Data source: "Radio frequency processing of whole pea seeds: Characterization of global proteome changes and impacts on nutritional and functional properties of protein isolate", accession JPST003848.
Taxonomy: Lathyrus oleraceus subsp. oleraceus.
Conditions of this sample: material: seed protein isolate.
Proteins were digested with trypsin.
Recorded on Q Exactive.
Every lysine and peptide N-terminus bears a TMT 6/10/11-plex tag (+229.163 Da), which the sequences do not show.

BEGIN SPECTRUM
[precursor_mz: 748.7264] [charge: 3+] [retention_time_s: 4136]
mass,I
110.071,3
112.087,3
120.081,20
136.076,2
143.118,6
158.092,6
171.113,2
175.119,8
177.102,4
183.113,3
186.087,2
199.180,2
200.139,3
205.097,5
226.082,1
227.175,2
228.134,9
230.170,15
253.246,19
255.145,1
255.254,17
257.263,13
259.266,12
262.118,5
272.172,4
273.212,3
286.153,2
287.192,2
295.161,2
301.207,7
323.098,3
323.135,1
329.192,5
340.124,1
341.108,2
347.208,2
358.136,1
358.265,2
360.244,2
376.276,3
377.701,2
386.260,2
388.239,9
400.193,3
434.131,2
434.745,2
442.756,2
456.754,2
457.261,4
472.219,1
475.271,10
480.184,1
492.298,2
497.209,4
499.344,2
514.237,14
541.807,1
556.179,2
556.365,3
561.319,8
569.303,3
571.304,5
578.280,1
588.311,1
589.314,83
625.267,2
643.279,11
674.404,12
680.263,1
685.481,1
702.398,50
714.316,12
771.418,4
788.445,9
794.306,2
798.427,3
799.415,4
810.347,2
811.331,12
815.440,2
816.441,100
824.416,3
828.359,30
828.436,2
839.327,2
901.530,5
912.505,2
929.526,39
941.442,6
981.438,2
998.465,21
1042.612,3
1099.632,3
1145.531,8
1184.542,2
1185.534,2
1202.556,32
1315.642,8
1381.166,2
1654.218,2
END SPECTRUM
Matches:
- ASSNLNLLGFGINAENN(-nh3)QR (very weak)
- ASSNLNLLGFGINAEN(-nh3)NQR (very weak)
- ASSNLNLLGFGINAENNQ(-nh3)R (very weak)
Observed mass: 2243.157 Da
Annotated peaks under the best match: imm(R-NH3) = 112.087, imm(F) = 120.081, int LG-CO = 143.118, y1-NH3 = 158.092, int LG = 171.113, y1 = 175.119, int GF-CO = 177.102, int NA = 186.087, int LL-CO = 199.180, int NL-CO = 200.139, int GF = 205.097, int N(-nh3)Q = 226.082, int LL = 227.175, int NL = 228.134, intact tag = 230.170, int GFG = 262.118, a1 = 273.212, y2-NH3 = 286.153, b1 = 301.207, int ENN(-nh3)-H2O = 323.098, int NN(-nh3)Q = 340.124, int ENN(-nh3) = 341.108, a2 = 360.244, b2 = 388.239, y3 = 400.193, b3-H2O = 457.261, b3 = 475.271, y4-NH3 = 497.209, y4 = 514.237, a4 = 561.319, b4-H2O = 571.304, b4 = 589.314, y5-H2O = 625.267, y5 = 643.279, a5 = 674.404, b5 = 702.398, y6 = 714.316, a6 = 788.445, b6-H2O = 798.427, b6-NH3 = 799.415, y7-H2O = 810.347, y7-NH3 = 811.331, b6 = 816.441, y7 = 828.359, y15 2+ = 828.436, a7 = 901.530, b7-NH3 = 912.505, b7 = 929.526, y8 = 941.442, y9-NH3 = 981.438, y9 = 998.465, b8 = 1042.612, b9 = 1099.632, y10 = 1145.531, y11-H2O = 1184.542, y11-NH3 = 1185.534, y11 = 1202.556, y12 = 1315.642